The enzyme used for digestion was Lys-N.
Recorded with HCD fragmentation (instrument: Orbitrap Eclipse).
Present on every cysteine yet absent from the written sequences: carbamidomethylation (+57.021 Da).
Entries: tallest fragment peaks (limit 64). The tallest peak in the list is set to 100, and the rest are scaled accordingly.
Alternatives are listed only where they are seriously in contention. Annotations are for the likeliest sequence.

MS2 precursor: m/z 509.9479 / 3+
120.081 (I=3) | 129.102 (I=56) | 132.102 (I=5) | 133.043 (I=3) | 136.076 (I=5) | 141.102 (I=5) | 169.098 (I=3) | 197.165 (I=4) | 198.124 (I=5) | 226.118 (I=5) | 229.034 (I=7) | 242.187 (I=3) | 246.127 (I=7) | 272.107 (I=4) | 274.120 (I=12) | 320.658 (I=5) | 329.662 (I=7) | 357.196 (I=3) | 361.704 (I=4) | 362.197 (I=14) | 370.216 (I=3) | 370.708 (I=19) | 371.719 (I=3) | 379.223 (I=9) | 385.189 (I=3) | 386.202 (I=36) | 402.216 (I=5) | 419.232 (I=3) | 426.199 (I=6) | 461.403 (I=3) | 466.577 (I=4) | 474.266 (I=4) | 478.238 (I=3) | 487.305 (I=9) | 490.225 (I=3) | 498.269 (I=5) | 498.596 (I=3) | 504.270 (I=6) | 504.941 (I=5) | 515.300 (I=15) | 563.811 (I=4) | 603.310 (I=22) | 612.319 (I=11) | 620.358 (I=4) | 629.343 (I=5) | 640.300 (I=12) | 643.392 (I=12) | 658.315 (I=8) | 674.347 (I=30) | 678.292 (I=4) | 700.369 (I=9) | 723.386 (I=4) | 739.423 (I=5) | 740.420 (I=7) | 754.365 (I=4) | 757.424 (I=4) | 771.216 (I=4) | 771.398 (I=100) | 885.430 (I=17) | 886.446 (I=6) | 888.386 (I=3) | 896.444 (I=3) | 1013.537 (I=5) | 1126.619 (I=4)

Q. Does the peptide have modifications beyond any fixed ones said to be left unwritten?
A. No modification to report.

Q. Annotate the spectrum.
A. 132.102 y1 +L, 474.266 y4 +RAD, 603.310 y5 +E, 674.347 y6 +A, 771.398 y7 +P, 386.202 y7++, 885.430 y8 +N, 1013.537 y9 +K, 1126.619 y10 +I, 563.811 y10++, 620.358 y11++ +L, 700.369 y12++ +C, 402.216 b3 +KCL, 515.300 b4 +I, 643.392 b5 +K, 379.223 b6++ +N, 754.365 y7-NH3, 272.107 b2-NH3, 385.189 b3-NH3, 498.269 b4-NH3, 739.423 b6-H2O, 740.420 b6-NH3, 370.216 b6-H2O++, 370.708 b6-NH3++, 419.232 b7-NH3++, 487.305 a4, 504.270 p-NH3+++, 141.102 int. PA-CO, 169.098 int. PA, 242.187 int. IK, 246.127 int. CL-CO, 274.120 int. CL, 640.300 int. PAERAD, 133.043 imm C(cam)

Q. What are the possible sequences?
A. KCLIKNPAERADL
Confidence: very strong, 99%